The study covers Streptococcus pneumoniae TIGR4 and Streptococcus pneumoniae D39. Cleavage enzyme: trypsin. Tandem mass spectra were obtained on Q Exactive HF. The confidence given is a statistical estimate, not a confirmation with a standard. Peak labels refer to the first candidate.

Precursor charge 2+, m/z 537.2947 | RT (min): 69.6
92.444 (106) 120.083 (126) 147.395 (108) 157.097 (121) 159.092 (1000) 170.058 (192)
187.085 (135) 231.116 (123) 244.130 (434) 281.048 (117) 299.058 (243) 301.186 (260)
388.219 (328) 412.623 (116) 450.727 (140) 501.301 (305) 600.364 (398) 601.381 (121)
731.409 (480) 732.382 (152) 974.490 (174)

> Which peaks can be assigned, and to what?
157.097 is b2, 159.092 is imm(W), 231.116 is internal MV, 301.186 is y3, 388.219 is y4, 501.301 is y5, 600.364 is y6, 731.409 is y7

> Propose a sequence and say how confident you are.
VGWMVLSGPK
Conf.: 99%
Other possibilities: none found

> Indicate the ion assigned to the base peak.
m/z 159.092 represents imm(W), namely the immonium ion of tryptophan.

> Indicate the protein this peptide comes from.
alanine transaminase (SPD_1791, A0A0H2ZPC0, Streptococcus pneumoniae), residues 249 to 258.